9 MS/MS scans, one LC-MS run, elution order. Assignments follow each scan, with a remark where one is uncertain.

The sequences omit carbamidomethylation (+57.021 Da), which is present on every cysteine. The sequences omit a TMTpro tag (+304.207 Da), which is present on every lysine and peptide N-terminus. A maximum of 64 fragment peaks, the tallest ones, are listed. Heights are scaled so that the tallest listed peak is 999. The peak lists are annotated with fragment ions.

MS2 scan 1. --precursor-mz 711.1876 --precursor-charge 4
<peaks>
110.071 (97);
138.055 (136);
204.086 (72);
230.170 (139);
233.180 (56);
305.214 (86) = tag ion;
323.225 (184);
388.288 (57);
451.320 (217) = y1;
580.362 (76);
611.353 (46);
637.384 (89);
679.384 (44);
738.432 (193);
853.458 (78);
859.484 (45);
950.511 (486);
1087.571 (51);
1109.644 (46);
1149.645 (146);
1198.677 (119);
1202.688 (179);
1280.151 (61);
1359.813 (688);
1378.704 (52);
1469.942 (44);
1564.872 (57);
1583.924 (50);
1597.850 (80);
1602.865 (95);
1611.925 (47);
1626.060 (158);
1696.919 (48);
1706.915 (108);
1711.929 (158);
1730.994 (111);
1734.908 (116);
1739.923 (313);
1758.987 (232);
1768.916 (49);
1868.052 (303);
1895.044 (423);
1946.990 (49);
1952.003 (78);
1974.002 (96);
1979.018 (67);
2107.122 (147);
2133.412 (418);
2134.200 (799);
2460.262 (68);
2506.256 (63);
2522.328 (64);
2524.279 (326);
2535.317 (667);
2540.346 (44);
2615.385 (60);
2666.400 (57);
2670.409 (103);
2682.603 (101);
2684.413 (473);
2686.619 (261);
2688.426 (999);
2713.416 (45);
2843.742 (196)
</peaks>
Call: QALSSIQNAPKPDKK
Reliability: 0.60
Other possibilities: LPLFGLARAKEGIETGEK - 0.10; none of these - 0.30

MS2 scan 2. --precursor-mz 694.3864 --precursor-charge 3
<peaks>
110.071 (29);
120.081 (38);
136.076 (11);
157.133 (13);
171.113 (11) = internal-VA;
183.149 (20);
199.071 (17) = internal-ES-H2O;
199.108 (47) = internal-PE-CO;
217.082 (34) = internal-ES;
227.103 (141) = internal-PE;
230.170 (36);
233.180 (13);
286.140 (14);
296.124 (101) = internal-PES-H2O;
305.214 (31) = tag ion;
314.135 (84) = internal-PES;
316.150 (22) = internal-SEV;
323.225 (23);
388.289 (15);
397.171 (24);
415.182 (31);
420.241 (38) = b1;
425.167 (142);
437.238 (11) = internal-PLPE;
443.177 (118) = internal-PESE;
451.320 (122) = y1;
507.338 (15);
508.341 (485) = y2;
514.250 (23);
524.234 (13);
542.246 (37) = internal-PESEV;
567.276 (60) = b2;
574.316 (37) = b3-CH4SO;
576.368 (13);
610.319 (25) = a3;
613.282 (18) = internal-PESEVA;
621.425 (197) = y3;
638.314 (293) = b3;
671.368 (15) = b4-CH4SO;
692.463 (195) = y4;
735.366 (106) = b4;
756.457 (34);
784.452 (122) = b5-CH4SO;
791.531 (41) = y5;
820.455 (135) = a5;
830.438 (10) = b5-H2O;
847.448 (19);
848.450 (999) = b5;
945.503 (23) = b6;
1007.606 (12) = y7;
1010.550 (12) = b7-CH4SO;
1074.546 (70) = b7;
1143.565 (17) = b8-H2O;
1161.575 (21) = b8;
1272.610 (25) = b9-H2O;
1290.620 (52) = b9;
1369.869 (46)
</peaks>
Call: DM(+15.99)APLPESEVALGK
Reliability: 0.99
Other possibilities: n/a
Formula: C79[13C]14H155N17[15N]4O29S

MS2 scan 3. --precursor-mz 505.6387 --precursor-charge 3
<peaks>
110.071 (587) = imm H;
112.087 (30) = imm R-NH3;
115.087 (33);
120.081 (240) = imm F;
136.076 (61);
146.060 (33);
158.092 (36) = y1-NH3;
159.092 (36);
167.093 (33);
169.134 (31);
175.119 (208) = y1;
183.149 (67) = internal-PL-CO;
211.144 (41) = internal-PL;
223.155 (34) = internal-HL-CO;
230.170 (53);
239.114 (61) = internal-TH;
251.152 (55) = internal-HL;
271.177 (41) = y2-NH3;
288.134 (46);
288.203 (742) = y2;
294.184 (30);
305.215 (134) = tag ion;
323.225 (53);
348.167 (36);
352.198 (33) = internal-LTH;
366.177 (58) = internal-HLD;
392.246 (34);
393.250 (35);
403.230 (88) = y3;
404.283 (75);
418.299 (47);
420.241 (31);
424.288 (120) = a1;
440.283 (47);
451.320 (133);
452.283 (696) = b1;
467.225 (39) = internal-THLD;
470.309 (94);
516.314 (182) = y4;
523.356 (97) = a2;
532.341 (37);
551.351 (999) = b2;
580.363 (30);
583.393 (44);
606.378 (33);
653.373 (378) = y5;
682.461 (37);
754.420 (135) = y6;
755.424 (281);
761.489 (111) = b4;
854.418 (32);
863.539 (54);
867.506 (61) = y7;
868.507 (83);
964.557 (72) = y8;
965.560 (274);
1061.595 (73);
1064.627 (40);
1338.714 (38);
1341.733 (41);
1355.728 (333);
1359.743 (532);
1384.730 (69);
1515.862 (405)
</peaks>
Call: FVPLTHLDLR
Reliability: 0.99
Other possibilities: n/a
Formula: C65[13C]7H116N16[15N]2O17

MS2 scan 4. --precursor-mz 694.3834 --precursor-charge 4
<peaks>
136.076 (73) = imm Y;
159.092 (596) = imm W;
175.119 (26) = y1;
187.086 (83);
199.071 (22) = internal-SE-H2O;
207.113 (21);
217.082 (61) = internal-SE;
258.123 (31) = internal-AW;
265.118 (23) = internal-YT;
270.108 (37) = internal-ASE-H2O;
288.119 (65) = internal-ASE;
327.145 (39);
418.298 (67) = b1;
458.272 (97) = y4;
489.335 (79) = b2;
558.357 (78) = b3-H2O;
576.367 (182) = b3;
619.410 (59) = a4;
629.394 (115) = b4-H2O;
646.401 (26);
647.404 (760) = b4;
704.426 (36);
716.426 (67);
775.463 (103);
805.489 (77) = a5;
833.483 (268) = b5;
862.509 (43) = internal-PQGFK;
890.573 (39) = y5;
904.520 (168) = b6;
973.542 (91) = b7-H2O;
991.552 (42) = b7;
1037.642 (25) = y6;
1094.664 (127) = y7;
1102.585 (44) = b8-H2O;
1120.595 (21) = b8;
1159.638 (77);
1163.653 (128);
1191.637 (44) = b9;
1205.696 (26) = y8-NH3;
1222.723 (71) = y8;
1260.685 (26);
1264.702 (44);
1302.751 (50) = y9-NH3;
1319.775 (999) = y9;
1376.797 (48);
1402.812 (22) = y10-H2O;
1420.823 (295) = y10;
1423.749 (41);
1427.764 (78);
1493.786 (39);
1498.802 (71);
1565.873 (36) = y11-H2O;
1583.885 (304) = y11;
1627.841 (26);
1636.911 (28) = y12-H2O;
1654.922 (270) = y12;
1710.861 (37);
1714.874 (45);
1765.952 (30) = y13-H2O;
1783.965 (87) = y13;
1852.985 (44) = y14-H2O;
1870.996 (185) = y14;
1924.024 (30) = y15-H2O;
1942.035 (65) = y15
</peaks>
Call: LASAWASEAYTPQGFKPVSR
Reliability: 0.99
Other possibilities: n/a
Formula: C115[13C]14H198N28[15N]4O35

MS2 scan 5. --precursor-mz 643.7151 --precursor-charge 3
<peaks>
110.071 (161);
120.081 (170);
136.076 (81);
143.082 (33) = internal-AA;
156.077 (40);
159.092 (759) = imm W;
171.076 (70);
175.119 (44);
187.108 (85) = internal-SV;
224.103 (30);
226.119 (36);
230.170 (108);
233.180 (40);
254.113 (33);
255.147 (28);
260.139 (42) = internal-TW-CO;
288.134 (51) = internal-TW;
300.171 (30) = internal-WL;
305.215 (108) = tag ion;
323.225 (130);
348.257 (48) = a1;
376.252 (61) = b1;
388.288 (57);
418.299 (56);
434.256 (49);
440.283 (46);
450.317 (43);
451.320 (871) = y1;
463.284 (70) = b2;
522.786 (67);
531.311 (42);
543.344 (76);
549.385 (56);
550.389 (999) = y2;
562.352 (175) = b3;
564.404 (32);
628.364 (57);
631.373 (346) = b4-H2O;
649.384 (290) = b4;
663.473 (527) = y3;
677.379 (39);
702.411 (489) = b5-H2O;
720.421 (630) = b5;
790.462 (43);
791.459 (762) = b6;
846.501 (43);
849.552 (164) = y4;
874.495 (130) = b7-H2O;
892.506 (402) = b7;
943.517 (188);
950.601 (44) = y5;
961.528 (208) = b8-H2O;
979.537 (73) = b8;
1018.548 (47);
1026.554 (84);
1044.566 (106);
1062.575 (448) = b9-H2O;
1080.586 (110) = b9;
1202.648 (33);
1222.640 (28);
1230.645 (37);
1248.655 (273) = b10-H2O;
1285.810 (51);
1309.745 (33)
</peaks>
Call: ASVSAATSTWLVK
Reliability: 0.99
Other possibilities: n/a
Formula: C75[13C]14H147N17[15N]4O25

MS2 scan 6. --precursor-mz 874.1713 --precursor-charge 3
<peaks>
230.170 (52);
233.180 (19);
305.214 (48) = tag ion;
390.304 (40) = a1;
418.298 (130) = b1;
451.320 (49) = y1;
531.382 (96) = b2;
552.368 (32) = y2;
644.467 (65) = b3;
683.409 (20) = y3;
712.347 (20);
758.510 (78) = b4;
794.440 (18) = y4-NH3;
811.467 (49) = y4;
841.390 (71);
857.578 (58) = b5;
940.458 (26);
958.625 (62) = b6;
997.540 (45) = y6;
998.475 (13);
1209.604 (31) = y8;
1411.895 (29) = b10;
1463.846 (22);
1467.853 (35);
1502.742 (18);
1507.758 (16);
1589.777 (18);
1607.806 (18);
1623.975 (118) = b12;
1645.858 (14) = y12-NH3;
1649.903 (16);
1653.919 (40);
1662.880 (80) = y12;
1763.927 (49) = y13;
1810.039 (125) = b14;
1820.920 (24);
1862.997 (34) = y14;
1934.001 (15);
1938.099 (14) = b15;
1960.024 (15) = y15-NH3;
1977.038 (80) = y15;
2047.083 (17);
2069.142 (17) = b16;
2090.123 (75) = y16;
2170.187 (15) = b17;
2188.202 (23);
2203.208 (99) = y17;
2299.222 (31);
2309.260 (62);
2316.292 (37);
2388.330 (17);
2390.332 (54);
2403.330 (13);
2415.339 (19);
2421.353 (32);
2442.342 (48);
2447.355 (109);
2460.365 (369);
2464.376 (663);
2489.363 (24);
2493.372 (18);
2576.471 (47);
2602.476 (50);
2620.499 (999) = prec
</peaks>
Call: LLLNVTPTVRPDADQMTK
Reliability: 0.99
Other possibilities: n/a
Formula: C103[13C]14H200N26[15N]4O34S

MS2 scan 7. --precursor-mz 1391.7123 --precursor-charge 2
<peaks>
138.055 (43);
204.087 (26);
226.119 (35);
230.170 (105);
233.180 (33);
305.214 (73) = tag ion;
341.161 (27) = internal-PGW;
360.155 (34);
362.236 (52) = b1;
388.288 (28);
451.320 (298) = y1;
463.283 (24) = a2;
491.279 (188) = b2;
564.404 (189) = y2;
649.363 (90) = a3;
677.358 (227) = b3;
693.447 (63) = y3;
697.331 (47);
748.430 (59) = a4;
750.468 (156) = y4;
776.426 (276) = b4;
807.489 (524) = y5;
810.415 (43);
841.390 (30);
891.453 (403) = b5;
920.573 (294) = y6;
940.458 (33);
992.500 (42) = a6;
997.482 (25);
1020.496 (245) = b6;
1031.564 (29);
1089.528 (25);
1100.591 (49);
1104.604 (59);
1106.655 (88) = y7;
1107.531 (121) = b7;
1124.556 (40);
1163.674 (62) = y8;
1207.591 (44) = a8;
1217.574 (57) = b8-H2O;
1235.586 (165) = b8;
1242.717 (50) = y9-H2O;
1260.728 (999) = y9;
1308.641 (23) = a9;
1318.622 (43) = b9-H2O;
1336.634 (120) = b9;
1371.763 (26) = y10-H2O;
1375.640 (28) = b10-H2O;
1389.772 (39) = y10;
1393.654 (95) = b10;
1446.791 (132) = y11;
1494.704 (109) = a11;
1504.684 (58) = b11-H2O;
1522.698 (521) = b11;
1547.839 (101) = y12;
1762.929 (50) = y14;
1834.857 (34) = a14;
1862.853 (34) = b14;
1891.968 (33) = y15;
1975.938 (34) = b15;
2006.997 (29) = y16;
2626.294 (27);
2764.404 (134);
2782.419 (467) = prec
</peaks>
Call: GEWVDESQTGEPGWLGGELK
Reliability: 0.99
Other possibilities: n/a
Formula: C112[13C]14H190N26[15N]4O40

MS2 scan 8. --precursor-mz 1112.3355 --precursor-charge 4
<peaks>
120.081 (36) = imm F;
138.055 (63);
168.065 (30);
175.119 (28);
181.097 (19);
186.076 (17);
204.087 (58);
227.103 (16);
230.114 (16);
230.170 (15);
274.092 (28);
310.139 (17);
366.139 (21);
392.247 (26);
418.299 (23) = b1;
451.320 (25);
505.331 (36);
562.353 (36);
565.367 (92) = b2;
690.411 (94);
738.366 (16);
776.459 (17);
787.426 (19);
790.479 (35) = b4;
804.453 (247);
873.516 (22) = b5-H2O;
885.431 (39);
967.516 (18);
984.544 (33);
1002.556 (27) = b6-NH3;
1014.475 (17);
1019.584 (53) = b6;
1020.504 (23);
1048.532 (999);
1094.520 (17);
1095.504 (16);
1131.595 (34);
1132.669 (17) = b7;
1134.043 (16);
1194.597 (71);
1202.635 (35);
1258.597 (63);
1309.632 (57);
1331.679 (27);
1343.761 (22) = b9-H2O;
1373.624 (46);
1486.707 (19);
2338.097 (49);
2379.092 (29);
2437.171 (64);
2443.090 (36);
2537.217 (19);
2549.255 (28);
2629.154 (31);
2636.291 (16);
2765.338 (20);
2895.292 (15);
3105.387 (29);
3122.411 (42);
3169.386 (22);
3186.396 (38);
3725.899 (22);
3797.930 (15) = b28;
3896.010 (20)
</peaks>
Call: LFPQTQIQTVPNAGHWVHSDKPQDFMDAVISFLA
Reliability: 0.60
Other possibilities: none of these - 0.40

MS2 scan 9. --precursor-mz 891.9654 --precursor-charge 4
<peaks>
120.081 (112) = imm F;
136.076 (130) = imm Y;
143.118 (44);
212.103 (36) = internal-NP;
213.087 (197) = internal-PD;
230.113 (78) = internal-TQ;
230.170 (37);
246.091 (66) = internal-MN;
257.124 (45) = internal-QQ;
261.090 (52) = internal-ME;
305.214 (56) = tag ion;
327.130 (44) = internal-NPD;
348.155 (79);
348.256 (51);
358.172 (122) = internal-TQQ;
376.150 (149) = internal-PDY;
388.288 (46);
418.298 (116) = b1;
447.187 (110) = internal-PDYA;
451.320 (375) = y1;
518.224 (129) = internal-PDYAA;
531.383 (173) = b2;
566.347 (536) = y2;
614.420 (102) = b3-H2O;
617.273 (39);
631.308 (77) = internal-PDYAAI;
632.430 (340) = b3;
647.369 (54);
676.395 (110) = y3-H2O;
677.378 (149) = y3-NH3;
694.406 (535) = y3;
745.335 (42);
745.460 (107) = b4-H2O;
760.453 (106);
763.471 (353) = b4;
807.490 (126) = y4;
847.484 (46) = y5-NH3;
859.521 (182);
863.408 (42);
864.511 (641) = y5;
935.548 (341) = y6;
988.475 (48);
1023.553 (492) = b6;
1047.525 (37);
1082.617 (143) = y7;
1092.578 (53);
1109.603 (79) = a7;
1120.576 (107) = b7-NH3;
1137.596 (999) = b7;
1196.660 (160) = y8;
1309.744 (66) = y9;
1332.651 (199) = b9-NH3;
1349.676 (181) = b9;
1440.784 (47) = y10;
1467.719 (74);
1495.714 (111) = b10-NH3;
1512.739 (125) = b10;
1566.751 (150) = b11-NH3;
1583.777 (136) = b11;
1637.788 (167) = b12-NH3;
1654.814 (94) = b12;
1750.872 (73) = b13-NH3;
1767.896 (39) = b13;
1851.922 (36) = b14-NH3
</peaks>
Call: LLTMEMNPDYAAITQQMLNFAGLQDK
Reliability: 0.99
Other possibilities: n/a
Formula: C145[13C]14H256N34[15N]4O47S3

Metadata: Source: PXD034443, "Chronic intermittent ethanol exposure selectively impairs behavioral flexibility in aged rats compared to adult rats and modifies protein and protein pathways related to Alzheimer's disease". The analysed material came from Rattus norvegicus. Conditions of this sample: material: hippocampus; time: young adult (8 weeks old at start); tmt mix: ethanol gavage and water gavage rats; fraction: 17. Digestion was done with trypsin. The mass spectrometer used for acquisition was Q Exactive HF.